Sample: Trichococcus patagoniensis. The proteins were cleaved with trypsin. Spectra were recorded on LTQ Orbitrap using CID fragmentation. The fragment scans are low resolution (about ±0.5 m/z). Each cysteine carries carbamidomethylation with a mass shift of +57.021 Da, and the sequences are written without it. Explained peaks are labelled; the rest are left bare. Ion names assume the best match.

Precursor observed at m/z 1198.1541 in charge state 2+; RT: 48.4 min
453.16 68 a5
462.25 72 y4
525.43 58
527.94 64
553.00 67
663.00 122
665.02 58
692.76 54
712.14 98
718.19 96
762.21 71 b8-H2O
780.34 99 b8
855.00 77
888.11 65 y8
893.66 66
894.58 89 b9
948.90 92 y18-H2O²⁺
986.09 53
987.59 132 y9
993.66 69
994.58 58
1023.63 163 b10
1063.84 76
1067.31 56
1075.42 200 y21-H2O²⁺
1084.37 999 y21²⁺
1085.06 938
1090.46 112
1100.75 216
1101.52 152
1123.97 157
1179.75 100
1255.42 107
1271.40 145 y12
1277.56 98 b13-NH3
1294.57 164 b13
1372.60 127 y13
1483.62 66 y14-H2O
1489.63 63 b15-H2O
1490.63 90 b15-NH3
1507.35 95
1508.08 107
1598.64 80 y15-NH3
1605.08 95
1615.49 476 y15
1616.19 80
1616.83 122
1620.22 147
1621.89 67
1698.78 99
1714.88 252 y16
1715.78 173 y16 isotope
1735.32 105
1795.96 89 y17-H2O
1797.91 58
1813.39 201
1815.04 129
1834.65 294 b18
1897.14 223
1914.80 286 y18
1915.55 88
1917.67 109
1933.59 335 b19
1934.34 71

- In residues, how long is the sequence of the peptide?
  Length: 23 residues.

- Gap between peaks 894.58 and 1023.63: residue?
  The gap equals 129.05 and corresponds to glutamate (E), which has a residue mass of 129.04.

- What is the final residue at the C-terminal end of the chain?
  That is lysine (K).

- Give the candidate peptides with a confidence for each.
  NLPGVTVVNETGINVLDVVSNNK - secure, 99%

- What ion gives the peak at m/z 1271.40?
  The peak at m/z 1271.40 is assigned to y12, which represents the last 12 residues (GINVLDVVSNNK), charge 1+.

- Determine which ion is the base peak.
  m/z 1084.37 is due to y21²⁺, that is, the last 21 residues (PGVTVVNETGINVLDVVSNNK), charge 2+.